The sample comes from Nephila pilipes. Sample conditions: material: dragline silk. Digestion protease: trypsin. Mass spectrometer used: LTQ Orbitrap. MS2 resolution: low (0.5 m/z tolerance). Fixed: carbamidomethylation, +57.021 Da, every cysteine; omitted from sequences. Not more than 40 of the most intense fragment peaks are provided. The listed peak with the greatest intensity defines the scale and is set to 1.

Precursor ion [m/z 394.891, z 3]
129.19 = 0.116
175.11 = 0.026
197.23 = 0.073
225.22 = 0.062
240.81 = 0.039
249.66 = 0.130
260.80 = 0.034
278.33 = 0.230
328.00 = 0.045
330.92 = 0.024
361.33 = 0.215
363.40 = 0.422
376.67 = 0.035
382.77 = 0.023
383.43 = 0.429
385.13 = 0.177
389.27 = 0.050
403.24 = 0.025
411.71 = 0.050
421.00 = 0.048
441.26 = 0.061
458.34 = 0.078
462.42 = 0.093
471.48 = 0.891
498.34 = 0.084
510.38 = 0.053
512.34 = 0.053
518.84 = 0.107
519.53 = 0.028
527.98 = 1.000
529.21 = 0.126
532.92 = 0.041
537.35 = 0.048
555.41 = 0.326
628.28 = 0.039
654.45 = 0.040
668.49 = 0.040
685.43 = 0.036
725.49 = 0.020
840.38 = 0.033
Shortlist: {"KITDAVGHSVR": "firm"}
PTMs: none | Intensity explained: 74% | Backbone bonds with an ion: 9 of 10 | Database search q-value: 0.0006 | Protein's organism: Nephila pilipes
Peak identities: {"175.11": "y1", "361.33": "y3", "498.34": "y4", "249.66": "y4²⁺", "555.41": "y5", "278.33": "y5²⁺", "654.45": "y6", "328.00": "y6²⁺", "725.49": "y7", "363.40": "y7²⁺", "840.38": "y8", "421.00": "y8²⁺", "471.48": "y9²⁺", "527.98": "y10²⁺", "458.34": "b4", "685.43": "b7", "537.35": "y5-H2O", "462.42": "y9-H2O²⁺", "518.84": "y10-H2O²⁺", "225.22": "b2-NH3", "441.26": "b4-NH3", "512.34": "b5-NH3"}